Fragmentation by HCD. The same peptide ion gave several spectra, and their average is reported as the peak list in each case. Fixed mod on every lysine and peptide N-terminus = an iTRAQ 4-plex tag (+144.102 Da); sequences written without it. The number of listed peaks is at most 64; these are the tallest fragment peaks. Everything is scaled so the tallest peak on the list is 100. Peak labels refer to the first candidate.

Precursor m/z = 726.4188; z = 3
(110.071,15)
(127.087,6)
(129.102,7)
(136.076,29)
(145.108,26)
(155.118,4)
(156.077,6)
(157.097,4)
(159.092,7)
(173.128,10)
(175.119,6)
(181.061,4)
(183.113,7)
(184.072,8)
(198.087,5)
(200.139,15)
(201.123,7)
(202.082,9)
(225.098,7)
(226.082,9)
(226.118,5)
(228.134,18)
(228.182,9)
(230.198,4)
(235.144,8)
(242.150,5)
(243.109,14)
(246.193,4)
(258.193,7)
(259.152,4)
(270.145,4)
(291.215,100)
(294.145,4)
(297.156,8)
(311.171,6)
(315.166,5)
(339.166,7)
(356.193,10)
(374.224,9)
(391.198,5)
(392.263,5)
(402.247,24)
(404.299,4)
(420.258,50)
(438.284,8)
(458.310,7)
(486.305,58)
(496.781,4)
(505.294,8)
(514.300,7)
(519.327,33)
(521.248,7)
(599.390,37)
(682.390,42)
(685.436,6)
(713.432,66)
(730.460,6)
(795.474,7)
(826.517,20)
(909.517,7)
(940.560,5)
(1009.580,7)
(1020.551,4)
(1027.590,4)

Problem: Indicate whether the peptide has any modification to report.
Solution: Negative.

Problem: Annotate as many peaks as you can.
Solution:
136.076: imm(Y)
145.108: cleaved tag
173.128: int. SI-CO
183.113: int. SI-H2O
184.072: int. NS-H2O
200.139: int. LN-CO
201.123: int. SI
202.082: int. NS
228.134: int. LN
230.198: a1
242.150: int. IQ
243.109: int. QN
258.193: b1
291.215: y1
297.156: int. INS-H2O
315.166: int. INS
356.193: int. IQN
391.198: int. NIY
402.247: y2-H2O
420.258: y2
458.310: a3
486.305: b3
519.327: y3
599.390: b4
682.390: y4
685.436: a5
713.432: b5
795.474: y5
826.517: b6
909.517: y6
940.560: b7
1009.580: b8-H2O
1020.551: y7-NH3
1027.590: b8

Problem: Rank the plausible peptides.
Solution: IDILNINSIQNIYVEK
Confidence in the match: 0.99

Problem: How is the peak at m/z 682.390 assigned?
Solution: The ion at m/z 682.390 is y4, corresponding to the last 4 residues (YVEK), charge 1+.

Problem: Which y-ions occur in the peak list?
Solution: y1, y2, y3, y4, y5 and y6.

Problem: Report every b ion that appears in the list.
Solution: b1, b3, b4, b5, b6, b7 and b8.